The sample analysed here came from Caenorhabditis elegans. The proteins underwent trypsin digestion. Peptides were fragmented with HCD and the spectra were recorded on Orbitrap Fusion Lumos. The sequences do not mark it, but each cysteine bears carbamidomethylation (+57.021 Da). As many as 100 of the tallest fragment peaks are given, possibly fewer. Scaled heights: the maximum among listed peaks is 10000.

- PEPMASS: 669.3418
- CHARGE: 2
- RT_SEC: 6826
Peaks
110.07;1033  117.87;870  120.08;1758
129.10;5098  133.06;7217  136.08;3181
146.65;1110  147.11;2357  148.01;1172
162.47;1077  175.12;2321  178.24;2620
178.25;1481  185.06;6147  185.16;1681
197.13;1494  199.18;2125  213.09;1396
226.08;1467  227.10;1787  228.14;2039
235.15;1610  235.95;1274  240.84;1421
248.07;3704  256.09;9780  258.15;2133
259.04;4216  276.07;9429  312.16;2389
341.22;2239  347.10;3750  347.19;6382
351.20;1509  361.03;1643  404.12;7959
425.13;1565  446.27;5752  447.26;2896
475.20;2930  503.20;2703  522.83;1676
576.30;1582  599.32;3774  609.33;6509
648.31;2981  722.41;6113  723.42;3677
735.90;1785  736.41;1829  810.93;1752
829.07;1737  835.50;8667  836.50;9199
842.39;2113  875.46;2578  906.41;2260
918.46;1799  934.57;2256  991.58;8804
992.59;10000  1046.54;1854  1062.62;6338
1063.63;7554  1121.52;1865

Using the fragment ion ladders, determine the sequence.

For precursor m/z 669.3418 and charge 2+: neutral mass 1336.669 Da.

y ions in order from the C-terminus, measured from water plus a proton (19.018):
y1 147.11: +128.09 = K
y3 347.19: +200.08 = tentatively A + E, order unknown
y4 446.27: +99.08 = V
y5 609.33: +163.06 = Y
y6 722.41: +113.08 = L/I
y7 835.50: +113.09 = L/I
y8 934.57: +99.07 = V
y9 991.58: +57.01 = G
y10 1062.62: +71.04 = A
Whole peptide (MH+) minus the last y ion: 275.06 = tentatively C(+57.02) + D, order unknown

We read the b series from the N-terminus, starting from a proton (1.007):
b2 276.07: +275.06 = tentatively C(+57.02) + D, order unknown
b3 347.10: +71.03 = A
b4 404.12: +57.02 = G
b5 503.20: +99.08 = V

Combined: [gap 275.06]AGVLLYV[gap 200.08]K. These steps give only the mass of each gap. L = Leu or Ile.

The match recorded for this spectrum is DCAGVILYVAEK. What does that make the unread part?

DC[+57.0215] accounts for the 275.06 gap (calc. 275.058).
AE accounts for the 200.08 gap (calc. 200.080).
Calculated mass 1336.670 Da; observed 1336.669 Da.

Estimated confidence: 99%
Peaks accounted for: y1-H2O+ at 129.10, Imm-Y at 136.08, y1+ at 147.11, internal AGV at 228.14, a2+ at 248.07, y2-H2O+ at 258.15, b2+ at 276.07, internal AGVI at 341.22, b3+ at 347.10, y3+ at 347.19, b4+ at 404.12, y4+ at 446.27, internal LYVA at 447.26, a5+ at 475.20, b5+ at 503.20, y5+ at 609.33, y6+ at 722.41, y7+ at 835.50, y7+ isotope at 836.50, y8+ at 934.57, y9+ at 991.58, y9+ isotope at 992.59, y10+ at 1062.62, y10+ isotope at 1063.63